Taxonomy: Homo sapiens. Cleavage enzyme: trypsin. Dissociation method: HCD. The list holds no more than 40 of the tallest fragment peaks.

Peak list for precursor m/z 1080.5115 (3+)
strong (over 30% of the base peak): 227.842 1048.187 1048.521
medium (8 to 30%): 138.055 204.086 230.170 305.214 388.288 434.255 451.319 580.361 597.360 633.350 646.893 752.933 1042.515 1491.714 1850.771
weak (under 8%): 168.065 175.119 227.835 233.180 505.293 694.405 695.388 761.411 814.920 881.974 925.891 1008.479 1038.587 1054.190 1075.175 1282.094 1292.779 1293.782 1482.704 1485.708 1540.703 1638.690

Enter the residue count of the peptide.
19 residues.

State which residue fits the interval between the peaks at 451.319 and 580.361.
The gap equals 129.042 and corresponds to glutamate (E), which has a residue mass of 129.043.

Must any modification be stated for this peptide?
Yes, it bears a TMTpro tag on the N-terminus, a TMTpro tag on K5, phosphorylation on S15 and a TMTpro tag on K19.

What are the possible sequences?
1. [+304.2071]-EAQQK[+304.2071]VPDEEENEES[+79.9663]DNEK[+304.2071]	good, 90%

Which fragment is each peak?
451.319 y1, 580.361 y2, 694.405 y3, 434.255 b1, 505.293 b2, 633.350 b3, 761.411 b4, 597.360 b5 2+, 1292.779 b6, 646.893 b6 2+, 752.933 b8 2+, 881.974 b10 2+, 305.214 tag ion, 1293.782 b6 isotope

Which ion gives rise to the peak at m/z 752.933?
The peak at m/z 752.933 is b8 2+: the first 8 residues (EAQQKVPD), charge 2+.

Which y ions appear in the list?
y1, y2 and y3.

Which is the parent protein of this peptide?
DNA topoisomerase 2-alpha (TOP2A, P11388), residues 1092 to 1110.

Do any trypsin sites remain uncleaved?
1, on the C-terminal side of K5.